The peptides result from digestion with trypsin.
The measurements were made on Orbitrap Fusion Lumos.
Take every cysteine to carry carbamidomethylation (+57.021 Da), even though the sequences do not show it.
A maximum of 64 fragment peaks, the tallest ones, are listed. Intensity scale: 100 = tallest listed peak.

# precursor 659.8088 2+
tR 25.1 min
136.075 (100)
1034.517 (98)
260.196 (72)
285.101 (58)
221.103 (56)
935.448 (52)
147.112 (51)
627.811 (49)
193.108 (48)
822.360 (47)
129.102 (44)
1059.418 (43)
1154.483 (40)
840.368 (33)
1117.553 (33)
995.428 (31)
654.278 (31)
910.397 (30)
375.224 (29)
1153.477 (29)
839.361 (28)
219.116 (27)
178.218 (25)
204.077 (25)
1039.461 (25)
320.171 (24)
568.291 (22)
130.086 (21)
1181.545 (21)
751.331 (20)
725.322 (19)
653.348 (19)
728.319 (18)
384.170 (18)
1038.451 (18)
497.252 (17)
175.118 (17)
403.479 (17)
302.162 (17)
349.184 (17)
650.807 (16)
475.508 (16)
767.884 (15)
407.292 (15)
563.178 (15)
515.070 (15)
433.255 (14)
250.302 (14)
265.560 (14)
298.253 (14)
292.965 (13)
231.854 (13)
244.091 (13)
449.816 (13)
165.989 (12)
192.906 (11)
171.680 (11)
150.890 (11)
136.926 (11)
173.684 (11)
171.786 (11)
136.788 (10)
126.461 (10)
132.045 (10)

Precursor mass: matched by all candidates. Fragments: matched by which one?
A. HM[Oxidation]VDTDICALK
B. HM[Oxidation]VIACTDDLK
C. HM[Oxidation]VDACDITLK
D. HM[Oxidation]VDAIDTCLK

HM[Oxidation]VIACTDDLK, choice B.

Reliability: near certain, 99%
Ion assignments: y1-H2O (129.102); y1-NH3 (130.086); y1 (147.112); b2-CH4SO (221.103); y2 (260.196); b2 (285.101); b3-CH4SO (320.171); y3 (375.224); b3 (384.170); b4-CH4SO (433.255); b4 (497.252); b5 (568.291); precursor-CH4SO++ (627.811); precursor-H2O++ (650.807); b6 (728.319); y6 (751.331); y7 (822.360); y8 (935.448); b9-CH4SO (995.428); y9 (1034.517); b9 (1059.418); y10-CH4SO (1117.553); b10-H2O (1154.483); y10 (1181.545)